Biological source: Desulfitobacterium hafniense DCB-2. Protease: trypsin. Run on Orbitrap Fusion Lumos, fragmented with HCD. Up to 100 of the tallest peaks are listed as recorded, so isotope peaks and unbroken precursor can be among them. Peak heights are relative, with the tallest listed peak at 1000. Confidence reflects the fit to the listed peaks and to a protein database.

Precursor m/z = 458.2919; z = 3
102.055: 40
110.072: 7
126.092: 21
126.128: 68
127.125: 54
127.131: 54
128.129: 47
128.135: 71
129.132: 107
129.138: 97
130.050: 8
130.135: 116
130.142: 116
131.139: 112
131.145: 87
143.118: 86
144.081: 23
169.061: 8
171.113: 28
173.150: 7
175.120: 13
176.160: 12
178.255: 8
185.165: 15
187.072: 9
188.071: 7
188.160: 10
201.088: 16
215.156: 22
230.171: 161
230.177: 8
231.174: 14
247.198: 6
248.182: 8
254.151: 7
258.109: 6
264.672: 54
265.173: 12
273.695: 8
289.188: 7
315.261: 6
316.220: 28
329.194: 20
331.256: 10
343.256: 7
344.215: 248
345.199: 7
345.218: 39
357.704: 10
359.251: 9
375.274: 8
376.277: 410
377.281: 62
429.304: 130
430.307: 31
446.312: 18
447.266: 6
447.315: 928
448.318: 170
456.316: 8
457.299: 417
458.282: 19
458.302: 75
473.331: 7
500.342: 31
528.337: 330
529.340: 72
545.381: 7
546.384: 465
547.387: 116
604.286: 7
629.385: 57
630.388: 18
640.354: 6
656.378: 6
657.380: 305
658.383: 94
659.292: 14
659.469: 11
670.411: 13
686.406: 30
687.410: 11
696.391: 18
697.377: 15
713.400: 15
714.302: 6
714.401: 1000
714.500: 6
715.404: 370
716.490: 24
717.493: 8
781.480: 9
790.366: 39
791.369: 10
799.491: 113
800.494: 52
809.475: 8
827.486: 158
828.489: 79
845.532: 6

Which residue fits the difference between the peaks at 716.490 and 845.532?
A difference of 129.042 is observed; it matches glutamate (E), residue mass 129.043.

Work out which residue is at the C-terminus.
Lysine [K].

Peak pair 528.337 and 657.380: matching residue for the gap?
Here the gap is 129.043, a match for glutamate (E) with its residue mass of 129.043.

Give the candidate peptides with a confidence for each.
[+229.1629]-NIAEGIVAK[+229.1629]
Posterior probability: 99%

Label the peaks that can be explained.
y1 = 376.28, y2 = 447.32, y3 = 546.38, y3^2 = 273.70, y4 = 659.47, y5 = 716.49, y6 = 845.53, b1 = 344.22, b3 = 528.34, b4 = 657.38, b5 = 714.40, b6 = 827.49, y1-NH3 = 359.25, b4-NH3 = 640.35, b5-H2O = 696.39, b5-NH3 = 697.38, b6-H2O = 809.48, a1 = 316.22, a2 = 429.30, a3 = 500.34, a4 = 629.39, a5 = 686.41, a6 = 799.49, int GI-CO = 143.12, int EG-H2O = 169.06, int GI = 171.11, int EG = 187.07, int AE = 201.09, int AEG = 258.11, imm. E = 102.06, whole tag = 230.17, reporter = 126.13, reporter = 127.13, reporter = 127.13, reporter = 128.13, reporter = 128.14, reporter = 129.13, reporter = 129.14, reporter = 130.14, reporter = 130.14, reporter = 131.14, reporter = 131.15, whole tag 13C = 231.17, b1 13C = 345.22, y1 13C = 377.28, a2 13C = 430.31, y2 13C = 448.32, b3 13C = 529.34, y3 13C = 547.39, a4 13C = 630.39, b4 13C = 658.38, a5 13C = 687.41, b5 13C = 715.40, y5 13C = 717.49, a6 13C = 800.49, b6 13C = 828.49